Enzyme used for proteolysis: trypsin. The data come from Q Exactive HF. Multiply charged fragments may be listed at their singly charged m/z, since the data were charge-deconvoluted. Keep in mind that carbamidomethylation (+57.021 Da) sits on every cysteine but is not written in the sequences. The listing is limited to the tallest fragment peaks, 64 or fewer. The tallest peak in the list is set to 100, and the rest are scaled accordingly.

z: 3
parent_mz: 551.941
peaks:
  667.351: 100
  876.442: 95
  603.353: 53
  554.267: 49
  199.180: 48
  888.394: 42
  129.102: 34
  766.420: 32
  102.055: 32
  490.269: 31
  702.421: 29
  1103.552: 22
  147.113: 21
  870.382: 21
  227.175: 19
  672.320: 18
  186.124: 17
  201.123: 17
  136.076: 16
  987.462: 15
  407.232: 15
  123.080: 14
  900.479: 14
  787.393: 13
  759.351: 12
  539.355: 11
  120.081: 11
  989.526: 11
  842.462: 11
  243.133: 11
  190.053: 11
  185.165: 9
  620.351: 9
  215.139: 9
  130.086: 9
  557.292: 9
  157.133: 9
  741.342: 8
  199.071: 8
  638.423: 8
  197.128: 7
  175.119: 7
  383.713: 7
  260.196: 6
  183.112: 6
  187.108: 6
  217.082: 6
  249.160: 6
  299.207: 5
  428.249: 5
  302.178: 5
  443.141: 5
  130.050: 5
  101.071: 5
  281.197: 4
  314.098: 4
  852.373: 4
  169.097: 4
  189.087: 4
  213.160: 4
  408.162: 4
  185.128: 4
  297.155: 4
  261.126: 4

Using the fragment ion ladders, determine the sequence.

Converting the precursor at m/z 551.941 (3+) to neutral mass gives 1652.801 Da.

In the y series, reading runs from the C-terminus and begins at water plus a proton (19.018):
y1 147.113: +128.095 = K
y2 260.196: +113.083 = L/I
y3 407.232: +147.036 = M(+15.99)
y4 554.267: +147.035 = M(+15.99)
y5 667.351: +113.084 = L/I
y6 766.420: +99.069 = V
Last y ion to whole peptide (MH+): 887.39 = a stretch of undetermined residues

Here is the b series, read from the N-terminus and starting from a proton (1.007):
b2 186.124: +185.117 = a gap that could be G + K
b3 299.207: +113.083 = L/I
b4 428.249: +129.042 = E
b5 557.292: +129.043 = E
b6 672.320: +115.028 = D
b7 759.351: +87.031 = S
b8 888.394: +129.043 = E
b9 987.462: +99.068 = V

Reading, N- to C-terminus: (185.117 Da)LEEDSEVLM(+15.99)M(+15.99)LK (unresolved stretches are given as masses). L stands for leucine or isoleucine, which have the same mass.

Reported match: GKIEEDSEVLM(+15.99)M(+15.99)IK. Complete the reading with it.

185.117 Da is GK, whose residues add up to 185.116.
Its calculated mass is 1652.800 Da, and the precursor gives 1652.801.

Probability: 99%
Identified fragments:
y5: 667.351
y5-CH4SO: 603.353
y4: 554.267
b8: 888.394
y1-H2O: 129.102
y6: 766.420
imm. E: 102.055
y4-CH4SO: 490.269
y6-CH4SO: 702.421
y1: 147.113
b8-H2O: 870.382
b6: 672.320
b2: 186.124
b9: 987.462
y3: 407.232
b7: 759.351
y1-NH3: 130.086
b5: 557.292
b7-H2O: 741.342
y6 2+: 383.713
y2: 260.196
b3: 299.207
b4: 428.249
b3-H2O: 281.197
b2-NH3: 169.097
LM(+15.99)M(+15.99) internal: 408.162